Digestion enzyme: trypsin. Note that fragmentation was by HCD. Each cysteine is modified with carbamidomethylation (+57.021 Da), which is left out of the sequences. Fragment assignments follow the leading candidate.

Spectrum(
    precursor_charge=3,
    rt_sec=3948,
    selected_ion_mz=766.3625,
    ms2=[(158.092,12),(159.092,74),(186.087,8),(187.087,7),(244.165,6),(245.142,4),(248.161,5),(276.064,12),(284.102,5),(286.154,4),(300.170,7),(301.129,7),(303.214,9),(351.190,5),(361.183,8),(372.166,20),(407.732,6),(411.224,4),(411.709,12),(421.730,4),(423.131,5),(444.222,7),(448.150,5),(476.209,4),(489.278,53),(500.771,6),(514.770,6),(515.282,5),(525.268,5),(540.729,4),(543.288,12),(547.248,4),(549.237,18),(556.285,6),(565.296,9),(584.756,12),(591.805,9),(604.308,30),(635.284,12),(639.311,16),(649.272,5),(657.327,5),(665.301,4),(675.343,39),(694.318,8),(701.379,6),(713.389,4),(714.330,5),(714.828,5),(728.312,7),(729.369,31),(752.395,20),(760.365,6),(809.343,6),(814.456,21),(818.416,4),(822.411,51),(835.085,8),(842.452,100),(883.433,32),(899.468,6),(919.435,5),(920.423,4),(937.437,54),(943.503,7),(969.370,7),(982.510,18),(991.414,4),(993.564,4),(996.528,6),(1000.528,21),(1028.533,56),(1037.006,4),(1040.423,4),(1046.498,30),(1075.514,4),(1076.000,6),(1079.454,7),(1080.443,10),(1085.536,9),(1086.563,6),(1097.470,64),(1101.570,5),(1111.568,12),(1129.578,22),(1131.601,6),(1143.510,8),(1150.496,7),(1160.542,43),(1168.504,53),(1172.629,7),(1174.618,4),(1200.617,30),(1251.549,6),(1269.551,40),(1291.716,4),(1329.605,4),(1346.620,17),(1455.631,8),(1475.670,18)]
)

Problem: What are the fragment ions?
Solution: 303.214 y2, 489.278 y4, 245.142 y4^2, 604.308 y5, 675.343 y6, 822.411 y7, 411.709 y7^2, 937.437 y8, 1097.470 y9, 549.237 y9^2, 1168.504 y10, 584.756 y10^2, 1269.551 y11, 635.284 y11^2, 1455.631 y12, 444.222 b4, 543.288 b5, 729.369 b6, 842.452 b7, 421.730 b7^2, 1028.533 b8, 514.770 b8^2, 1129.578 b9, 565.296 b9^2, 1200.617 b10, 1475.670 b12, 657.327 y6-18, 919.435 y8-18, 1079.454 y9-18, 1080.443 y9-17, 540.729 y9-17^2, 1150.496 y10-18, 1251.549 y11-18, 1111.568 b9-18, 556.285 b9-18^2, 591.805 b10-18^2, 814.456 a7, 1172.629 a10, 760.365 p-18^3, 276.064 int CD, 286.154 int ER, 300.170 int WL, 423.131 int CDF, 448.150 int TACD, 159.092 Imm-W

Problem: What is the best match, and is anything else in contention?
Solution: GTERVWLWTACDFADGERK, very strong, 99%

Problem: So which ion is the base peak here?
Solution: mz=842.452; ion=b7; description=the first 7 residues (GTERVWL), charge 1+

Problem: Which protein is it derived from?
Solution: E3 SUMO-protein ligase RanBP2 (RANBP2, P49792), residues 2397 to 2415.

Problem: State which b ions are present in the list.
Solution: b4, b5, b6, b7, b8, b9, b10 and b12.